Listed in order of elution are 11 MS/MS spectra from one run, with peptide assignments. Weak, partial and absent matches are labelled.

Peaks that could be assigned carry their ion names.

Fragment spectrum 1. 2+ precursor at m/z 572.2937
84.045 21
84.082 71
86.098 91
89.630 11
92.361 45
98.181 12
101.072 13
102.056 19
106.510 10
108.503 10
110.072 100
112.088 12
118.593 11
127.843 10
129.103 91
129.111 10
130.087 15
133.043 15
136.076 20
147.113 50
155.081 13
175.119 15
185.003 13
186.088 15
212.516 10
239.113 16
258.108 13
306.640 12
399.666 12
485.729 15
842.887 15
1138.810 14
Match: not identified

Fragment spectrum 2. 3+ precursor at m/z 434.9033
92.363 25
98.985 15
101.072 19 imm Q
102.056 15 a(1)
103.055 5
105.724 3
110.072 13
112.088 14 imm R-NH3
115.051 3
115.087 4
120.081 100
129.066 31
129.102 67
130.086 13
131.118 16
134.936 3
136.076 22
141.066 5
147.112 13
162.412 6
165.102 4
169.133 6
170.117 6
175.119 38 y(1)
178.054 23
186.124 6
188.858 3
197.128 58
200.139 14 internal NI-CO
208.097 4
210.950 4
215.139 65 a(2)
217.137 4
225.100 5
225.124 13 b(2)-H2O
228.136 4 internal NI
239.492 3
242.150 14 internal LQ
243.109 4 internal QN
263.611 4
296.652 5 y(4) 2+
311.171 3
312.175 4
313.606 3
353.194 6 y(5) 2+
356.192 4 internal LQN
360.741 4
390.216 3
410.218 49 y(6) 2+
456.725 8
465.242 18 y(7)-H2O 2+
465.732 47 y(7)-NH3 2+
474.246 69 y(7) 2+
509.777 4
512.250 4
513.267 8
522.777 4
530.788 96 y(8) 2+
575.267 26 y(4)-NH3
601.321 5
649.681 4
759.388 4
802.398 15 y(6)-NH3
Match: EILQNITC(+57.02)RR
Confidence in the match: 95%
Calculated monoisotopic mass: 1301.6874 Da; Backbone bonds with an ion: 6 of 9

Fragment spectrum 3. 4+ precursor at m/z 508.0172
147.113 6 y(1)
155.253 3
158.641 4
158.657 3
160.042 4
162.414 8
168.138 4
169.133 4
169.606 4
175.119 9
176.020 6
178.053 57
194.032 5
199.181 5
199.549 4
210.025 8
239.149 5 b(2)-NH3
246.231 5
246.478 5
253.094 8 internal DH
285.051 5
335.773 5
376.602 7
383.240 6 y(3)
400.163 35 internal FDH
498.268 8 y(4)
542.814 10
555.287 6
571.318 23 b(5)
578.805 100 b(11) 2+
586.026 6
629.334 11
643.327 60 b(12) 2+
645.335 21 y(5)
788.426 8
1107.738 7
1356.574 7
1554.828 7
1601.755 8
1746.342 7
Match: VRTVDASRGVDEVFDHVK
Confidence in the match: 90%
Calculated monoisotopic mass: 2028.0389 Da; Backbone bonds with an ion: 7 of 17; Protein's organism: Salmo salar

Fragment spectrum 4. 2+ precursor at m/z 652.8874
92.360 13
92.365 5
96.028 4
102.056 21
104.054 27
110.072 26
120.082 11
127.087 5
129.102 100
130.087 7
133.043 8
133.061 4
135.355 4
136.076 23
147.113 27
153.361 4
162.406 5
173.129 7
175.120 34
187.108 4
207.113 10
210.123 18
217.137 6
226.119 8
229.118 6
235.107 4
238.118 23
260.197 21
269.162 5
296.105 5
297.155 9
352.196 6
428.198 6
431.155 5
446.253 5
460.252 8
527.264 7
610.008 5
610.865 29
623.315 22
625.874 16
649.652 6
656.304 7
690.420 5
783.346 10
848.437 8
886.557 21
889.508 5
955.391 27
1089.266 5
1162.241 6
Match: no peptide assigned

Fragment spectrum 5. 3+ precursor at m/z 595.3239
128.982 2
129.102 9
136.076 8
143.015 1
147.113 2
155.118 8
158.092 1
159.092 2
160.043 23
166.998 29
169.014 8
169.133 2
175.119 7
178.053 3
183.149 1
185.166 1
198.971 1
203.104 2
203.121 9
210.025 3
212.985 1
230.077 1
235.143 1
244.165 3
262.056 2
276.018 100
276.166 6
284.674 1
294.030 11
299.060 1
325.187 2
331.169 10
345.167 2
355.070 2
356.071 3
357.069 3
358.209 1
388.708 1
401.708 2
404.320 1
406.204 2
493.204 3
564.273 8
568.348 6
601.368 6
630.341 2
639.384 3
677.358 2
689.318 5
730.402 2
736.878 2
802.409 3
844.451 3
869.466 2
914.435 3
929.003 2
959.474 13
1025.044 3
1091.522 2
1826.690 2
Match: none found

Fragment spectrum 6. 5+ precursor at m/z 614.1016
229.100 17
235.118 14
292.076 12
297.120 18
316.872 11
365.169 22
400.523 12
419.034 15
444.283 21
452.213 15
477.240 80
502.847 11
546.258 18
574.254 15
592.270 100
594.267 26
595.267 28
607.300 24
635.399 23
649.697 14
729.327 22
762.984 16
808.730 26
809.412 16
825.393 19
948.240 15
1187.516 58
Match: no peptide assigned

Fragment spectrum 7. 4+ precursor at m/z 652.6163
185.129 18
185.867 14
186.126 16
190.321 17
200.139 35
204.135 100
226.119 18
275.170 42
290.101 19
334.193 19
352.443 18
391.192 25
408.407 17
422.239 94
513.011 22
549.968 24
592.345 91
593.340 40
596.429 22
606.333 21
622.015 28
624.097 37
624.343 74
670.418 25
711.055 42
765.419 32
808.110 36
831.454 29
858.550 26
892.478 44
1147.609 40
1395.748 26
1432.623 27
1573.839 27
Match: unidentified

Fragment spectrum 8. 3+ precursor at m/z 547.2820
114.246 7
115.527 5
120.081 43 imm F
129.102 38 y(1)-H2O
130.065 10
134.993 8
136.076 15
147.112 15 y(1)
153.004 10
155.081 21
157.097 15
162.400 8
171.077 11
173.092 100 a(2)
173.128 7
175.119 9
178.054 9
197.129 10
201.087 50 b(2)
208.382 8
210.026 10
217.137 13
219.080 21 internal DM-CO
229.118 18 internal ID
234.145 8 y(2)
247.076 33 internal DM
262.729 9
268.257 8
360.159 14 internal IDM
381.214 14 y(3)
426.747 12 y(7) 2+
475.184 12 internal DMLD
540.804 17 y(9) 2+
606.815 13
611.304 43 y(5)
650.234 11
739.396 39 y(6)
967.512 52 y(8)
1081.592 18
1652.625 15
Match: AEIDMLDIKTEFSK
Confidence in the match: 99%
Calculated monoisotopic mass: 1638.8175 Da; Backbone bonds with an ion: 9 of 13; Protein's organism: Salmo salar

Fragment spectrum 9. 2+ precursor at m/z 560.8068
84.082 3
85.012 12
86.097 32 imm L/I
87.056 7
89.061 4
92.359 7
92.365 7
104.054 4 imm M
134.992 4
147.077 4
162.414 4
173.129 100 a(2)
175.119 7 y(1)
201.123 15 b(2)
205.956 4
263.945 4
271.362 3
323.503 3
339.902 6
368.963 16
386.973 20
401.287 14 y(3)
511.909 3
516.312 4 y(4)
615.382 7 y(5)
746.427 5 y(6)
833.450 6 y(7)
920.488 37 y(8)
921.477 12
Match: SLSSMVDLLR
Confidence in the match: 98%
Calculated monoisotopic mass: 1119.5958 Da; Backbone bonds with an ion: 7 of 9; Protein's organism: Salmo salar

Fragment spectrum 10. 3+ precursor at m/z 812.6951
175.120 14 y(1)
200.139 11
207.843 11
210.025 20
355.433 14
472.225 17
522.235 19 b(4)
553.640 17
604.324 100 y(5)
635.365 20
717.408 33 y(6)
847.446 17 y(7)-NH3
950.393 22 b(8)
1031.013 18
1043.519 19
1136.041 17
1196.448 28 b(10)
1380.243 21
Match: RYSDEQGNMDFDNFIGC(+57.02)LVR
Confidence in the match: 90%
Calculated monoisotopic mass: 2435.0634 Da; Backbone bonds with an ion: 6 of 19

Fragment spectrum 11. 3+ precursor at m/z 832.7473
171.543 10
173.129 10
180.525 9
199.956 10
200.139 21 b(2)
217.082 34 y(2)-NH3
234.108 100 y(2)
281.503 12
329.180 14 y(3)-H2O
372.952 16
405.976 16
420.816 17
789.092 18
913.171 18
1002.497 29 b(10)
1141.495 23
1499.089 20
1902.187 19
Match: AKMDATAAELVEERDTALSFLSQ
Confidence in the match: 60%
Alternative assignments: anything else (confidence 40%)

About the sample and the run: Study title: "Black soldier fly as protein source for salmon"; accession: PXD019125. The origin of the sample is Salmo salar. The study tested how diets with graded levels of black soldier fly larvae meal or paste, replacing part of the protein of a fishmeal and plant protein control diet, affect gut health, immune response and the skin mucus proteome of pre-smolt Atlantic salmon. Seven diets (two controls, three larvae meal levels, two larvae paste levels) were fed to triplicate tanks for seven weeks, and skin mucus from three fish per diet was analysed by label-free proteomics. Skin mucus soluble protein (20 µg in PBS, pH 8 with ammonium bicarbonate) digested with trypsin overnight; nanoLC (Ultimate 3000) coupled to Q Exactive LC-MS/MS; MaxQuant label-free (MaxLFQ) quantification against salmon proteome. Sample conditions: material: skin mucus; time: 7 weeks of feeding. The enzyme used for digestion was trypsin. The spectra come from Q Exactive, and fragmentation was by HCD.